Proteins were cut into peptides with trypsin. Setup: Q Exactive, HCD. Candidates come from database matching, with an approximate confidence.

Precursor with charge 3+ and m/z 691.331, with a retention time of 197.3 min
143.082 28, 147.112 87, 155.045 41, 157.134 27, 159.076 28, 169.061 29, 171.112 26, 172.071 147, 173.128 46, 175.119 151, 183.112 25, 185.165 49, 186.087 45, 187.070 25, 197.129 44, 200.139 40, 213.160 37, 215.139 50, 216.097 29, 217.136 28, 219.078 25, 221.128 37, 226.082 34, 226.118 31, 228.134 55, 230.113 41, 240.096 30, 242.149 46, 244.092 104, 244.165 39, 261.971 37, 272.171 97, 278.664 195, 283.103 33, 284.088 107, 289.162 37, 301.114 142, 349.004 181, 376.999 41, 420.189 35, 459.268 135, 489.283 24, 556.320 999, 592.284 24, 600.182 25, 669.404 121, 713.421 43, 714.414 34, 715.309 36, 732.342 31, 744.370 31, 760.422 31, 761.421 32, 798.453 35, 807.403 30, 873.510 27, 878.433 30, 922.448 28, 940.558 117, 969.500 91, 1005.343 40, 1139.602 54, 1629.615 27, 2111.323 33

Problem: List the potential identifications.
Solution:
1. GNEFGQVDQQGNELPGLNR (99%)

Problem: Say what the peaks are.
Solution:
175.119 y1
289.162 y2
459.268 y4
556.320 y5
278.664 y5^2
669.404 y6
798.453 y7
172.071 b2
301.114 b3
155.045 b2-NH3
283.103 b3-H2O
284.088 b3-NH3
715.309 b7-NH3
171.112 int(GL)
186.087 int(GQ)
200.139 int(QV-CO)
216.097 int(NE-CO)
226.082 int(NE-H2O)
228.134 int(QV)
244.092 int(NE)